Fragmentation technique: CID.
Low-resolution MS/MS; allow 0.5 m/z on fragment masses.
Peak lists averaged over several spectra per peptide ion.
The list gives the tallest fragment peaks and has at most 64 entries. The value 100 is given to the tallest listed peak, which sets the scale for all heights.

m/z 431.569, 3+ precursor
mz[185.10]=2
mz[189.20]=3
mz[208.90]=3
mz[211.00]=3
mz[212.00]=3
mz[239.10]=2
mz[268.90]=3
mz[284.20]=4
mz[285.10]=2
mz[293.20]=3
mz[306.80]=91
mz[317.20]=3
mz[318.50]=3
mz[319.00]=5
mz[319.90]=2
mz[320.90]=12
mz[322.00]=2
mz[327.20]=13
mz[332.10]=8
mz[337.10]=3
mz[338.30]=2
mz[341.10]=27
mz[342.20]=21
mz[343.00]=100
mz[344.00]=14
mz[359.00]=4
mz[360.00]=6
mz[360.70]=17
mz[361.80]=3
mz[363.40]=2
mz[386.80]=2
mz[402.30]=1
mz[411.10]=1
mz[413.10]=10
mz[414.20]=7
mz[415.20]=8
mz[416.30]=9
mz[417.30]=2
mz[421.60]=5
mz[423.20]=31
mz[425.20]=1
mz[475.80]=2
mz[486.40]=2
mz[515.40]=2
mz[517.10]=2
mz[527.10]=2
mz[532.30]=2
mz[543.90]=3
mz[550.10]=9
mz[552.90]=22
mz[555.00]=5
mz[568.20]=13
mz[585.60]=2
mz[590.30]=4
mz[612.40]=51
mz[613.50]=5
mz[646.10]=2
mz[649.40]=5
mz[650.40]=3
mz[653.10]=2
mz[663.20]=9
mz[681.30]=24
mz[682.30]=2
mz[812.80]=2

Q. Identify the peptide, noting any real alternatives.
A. GMYESLPVVAVK (prob. 0.99)

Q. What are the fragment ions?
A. 317.20 is y3 | 416.30 is y4 | 515.40 is y5 | 612.40 is y6 | 306.80 is y6²⁺ | 552.90 is y10²⁺ | 189.20 is b2 | 568.20 is b5 | 681.30 is b6 | 341.10 is b6²⁺ | 550.10 is b5-H2O | 663.20 is b6-H2O | 332.10 is b6-H2O²⁺ | 417.30 is y4 isotope | 613.50 is y6 isotope | 682.30 is b6 isotope

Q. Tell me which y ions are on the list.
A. y3, y4, y5, y6 and y10.

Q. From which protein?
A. Alpha-1-inhibitor 3 (A1i3, P14046), residues 701 to 712.